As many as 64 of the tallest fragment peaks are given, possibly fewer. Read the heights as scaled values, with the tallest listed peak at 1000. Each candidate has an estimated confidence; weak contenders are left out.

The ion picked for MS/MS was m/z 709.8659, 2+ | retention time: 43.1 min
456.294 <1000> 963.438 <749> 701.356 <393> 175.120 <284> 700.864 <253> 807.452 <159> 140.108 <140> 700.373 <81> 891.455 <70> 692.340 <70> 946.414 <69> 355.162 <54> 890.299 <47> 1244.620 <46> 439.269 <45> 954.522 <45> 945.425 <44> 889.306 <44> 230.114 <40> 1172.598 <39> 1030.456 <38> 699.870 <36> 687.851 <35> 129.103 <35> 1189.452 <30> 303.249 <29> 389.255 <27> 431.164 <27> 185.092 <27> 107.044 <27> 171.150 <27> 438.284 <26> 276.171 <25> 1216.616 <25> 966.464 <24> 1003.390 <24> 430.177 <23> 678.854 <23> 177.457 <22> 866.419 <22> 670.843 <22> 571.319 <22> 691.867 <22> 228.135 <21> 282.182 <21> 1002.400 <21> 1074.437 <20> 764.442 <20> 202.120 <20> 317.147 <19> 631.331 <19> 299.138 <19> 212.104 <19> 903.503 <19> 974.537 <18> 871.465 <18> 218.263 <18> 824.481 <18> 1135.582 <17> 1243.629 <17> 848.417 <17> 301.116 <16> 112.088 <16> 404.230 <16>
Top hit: QTSMFPRDPK[+56.0262]R
How sure: fairly confident
Chemical formula: C61H99N19O18S; Explained intensity: 74%; Backbone bonds with an ion: 6 of 10
Assigned peaks:
* 112.088 = immonium R-NH3
* 175.120 = y1
* 202.120 = a2
* 212.104 = b2-H2O
* 230.114 = b2
* 282.182 = PK[+56.0262] internal
* 299.138 = b3-H2O
* 317.147 = b3
* 404.230 = y6-NH3^2+
* 430.177 = b4-H2O
* 431.164 = b4-NH3
* 438.284 = y3-H2O
* 439.269 = y3-NH3
* 456.294 = y3
* 571.319 = y4
* 700.864 = parent-H2O^2+
* 701.356 = parent-NH3^2+
* 807.452 = y6-NH3
* 824.481 = y6
* 848.417 = b7
* 945.425 = b8-H2O
* 946.414 = b8-NH3
* 954.522 = y7-NH3
* 963.438 = b8
* 1172.598 = y9-NH3
* 1216.616 = a10
* 1244.620 = b10

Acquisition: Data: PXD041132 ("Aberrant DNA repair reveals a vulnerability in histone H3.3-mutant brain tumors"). The specimen is from Homo sapiens. Enzymatic digestion was performed using trypsin. Peptides were fragmented with HCD and the spectra were recorded on Q Exactive HF.